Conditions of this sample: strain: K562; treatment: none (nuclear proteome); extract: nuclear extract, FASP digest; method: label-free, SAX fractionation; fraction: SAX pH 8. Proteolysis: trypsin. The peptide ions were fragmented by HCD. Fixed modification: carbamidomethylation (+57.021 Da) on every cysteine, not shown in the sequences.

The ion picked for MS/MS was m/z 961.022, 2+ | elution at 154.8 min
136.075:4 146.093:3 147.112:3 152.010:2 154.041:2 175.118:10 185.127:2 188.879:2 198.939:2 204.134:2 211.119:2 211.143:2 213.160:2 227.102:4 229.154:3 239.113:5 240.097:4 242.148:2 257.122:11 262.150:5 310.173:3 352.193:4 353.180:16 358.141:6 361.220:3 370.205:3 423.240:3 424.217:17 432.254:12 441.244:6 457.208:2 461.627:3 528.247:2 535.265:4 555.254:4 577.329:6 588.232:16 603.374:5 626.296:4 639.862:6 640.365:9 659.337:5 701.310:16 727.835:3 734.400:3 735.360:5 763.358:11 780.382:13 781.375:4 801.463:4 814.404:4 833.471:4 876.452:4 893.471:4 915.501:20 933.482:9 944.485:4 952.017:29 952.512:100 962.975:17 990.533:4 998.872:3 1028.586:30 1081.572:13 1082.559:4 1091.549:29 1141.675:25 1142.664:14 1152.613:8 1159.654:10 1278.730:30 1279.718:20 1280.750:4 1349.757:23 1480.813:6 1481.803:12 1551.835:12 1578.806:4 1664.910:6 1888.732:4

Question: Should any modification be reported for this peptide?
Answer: None to report.

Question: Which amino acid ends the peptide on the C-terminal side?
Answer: Arginine, written R.

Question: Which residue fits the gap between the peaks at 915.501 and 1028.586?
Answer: With a residue mass of 113.084, leucine or isoleucine (L/I) matches the gap of 113.085.

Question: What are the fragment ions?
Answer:
175.118 y1
185.127 internal IA
239.113 b2-H2O
240.097 b2-NH3
242.148 internal QI
257.122 b2
262.150 y2
352.193 b3-H2O
353.180 b3-NH3
361.220 y3
370.205 b3
423.240 b4-H2O
424.217 b4-NH3
432.254 y4
441.244 b4
555.254 b5-NH3
626.296 b6-NH3
639.862 y11^2+
640.365 y11^2+ M+1
763.358 b7-NH3
780.382 b7
801.463 y7
876.452 b8-NH3
893.471 b8
915.501 y8
952.017 precursor-H2O^2+
952.512 precursor-NH3^2+
1028.586 y9
1141.675 y10
1278.730 y11
1349.757 y12
1480.813 y13
1551.835 y14
1664.910 y15

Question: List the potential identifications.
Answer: QQIAMAHLINQQIAVSR
Est. probability: 0.99
Other contenders: -

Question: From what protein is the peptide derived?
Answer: DNA-binding protein SATB2 (SATB2, Q9UPW6), residues 309 to 325.

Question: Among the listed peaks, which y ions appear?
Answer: y1, y2, y3, y4, y7, y8, y9, y10, y11, y12, y13, y14 and y15.

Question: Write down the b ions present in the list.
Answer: b2, b3, b4, b7 and b8.